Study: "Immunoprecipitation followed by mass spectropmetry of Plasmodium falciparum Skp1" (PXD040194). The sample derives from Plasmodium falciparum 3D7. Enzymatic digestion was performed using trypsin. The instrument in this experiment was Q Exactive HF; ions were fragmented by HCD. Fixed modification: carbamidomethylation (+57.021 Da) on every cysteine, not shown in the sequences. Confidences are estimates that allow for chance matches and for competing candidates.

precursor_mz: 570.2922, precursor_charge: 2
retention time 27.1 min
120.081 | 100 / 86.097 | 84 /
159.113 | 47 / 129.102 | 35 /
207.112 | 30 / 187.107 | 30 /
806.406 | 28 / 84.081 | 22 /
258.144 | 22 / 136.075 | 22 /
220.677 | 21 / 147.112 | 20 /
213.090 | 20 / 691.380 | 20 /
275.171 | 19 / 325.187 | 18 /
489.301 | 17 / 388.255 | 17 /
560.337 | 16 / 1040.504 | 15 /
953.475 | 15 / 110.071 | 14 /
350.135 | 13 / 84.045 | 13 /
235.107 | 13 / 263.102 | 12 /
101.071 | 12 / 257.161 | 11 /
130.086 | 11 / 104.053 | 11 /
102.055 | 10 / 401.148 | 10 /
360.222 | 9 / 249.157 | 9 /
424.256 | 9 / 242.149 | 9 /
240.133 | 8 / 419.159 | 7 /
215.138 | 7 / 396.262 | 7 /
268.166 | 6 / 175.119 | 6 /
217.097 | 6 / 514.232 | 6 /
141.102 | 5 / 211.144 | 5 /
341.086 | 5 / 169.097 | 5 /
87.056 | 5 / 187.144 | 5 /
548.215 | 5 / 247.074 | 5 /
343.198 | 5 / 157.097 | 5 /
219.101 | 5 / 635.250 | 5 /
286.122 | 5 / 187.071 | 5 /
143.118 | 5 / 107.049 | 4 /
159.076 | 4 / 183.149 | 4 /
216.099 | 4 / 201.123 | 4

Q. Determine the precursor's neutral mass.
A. Taking the proton mass 1.00728 off the m/z and then multiplying by 2 gives 1138.570 Da.

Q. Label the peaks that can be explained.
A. 147.112 (y1), 275.171 (y2), 388.255 (y3), 489.301 (y4), 560.337 (y5), 691.380 (y6), 806.406 (y7), 953.475 (y8), 1040.504 (y9), 187.107 (b2), 129.102 (y1-H2O), 130.086 (y1-NH3), 257.161 (y2-H2O), 258.144 (y2-NH3), 169.097 (b2-H2O), 159.113 (a2), 187.144 (internal-TL-CO), 207.112 (internal-SF-CO), 215.138 (internal-TL), 217.097 (internal-SF-H2O), 235.107 (internal-SF), 242.149 (internal-LQ), 247.074 (internal-DM), 263.102 (internal-FD), 325.187 (internal-TLQ-H2O), 343.198 (internal-TLQ), 350.135 (internal-SFD), 419.159 (internal-DMAT), 84.045 (imm Q-NH3), 84.081 (imm K-NH3), 86.097 (imm L/I), 101.071 (imm Q), 104.053 (imm M), 120.081 (imm F)

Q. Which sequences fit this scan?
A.
* VSFDMATLQK (confidence 99%)

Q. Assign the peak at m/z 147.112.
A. The peak at m/z 147.112 is y1: the last residue (K), charge 1+.

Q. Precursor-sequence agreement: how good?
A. Theory gives m/z 570.2919; the error is then +0.5 ppm.